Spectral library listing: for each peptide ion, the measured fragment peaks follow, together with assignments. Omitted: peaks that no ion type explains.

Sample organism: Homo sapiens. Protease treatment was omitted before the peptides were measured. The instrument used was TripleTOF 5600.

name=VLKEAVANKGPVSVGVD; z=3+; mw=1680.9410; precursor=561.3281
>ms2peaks
116.032,7 y1-H2O
134.040,29 y1
233.113,7 y2
244.127,8 SVG internal
290.134,22 y3
329.181,9 KEA internal
428.253,20 KEAV internal
476.240,13 y5
603.878,8 b12(2+)
640.416,13 b6
647.398,8 b13(2+)
711.440,14 b7
825.490,8 b8
1206.714,21 b12
1265.779,16 a13
1275.749,21 b13-H2O
1293.730,22 b13
1392.857,27 b14
1432.850,20 b15-NH3
1449.841,100 b15
1548.930,42 b16
1681.947,24 precursor
Match confidence: high, 99%

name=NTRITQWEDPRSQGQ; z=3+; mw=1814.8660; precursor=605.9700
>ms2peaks
147.072,13 y1
159.089,53 imm. W
204.097,14 y2
216.096,6 b2
328.166,5 y6-NH3(2+)
355.167,7 b3-NH3
372.199,17 b3
394.184,6 y7(2+)
431.159,7 WED internal
450.739,8 b7(2+)
469.252,11 PRSQ internal
485.283,9 b4
526.275,8 PRSQG internal
568.325,21 b5-H2O
586.329,9 b5
655.326,18 y6-NH3
672.339,93 y6
686.396,24 a6
696.385,9 b6-H2O
697.376,6 b6-NH3
714.395,100 b6
770.362,10 y7-NH3
787.365,20 y7
806.897,7 b13(2+)
807.404,9 b13(2+) 13C
872.472,16 a7
898.424,6 y8-H2O
900.468,36 b7
916.415,11 y8
1029.517,32 b8
1085.493,6 y9-NH3
1102.496,9 y9
1144.541,10 b9
1651.808,10 b14-H2O
1669.820,8 b14
1815.865,35 precursor
Match confidence: high, 99%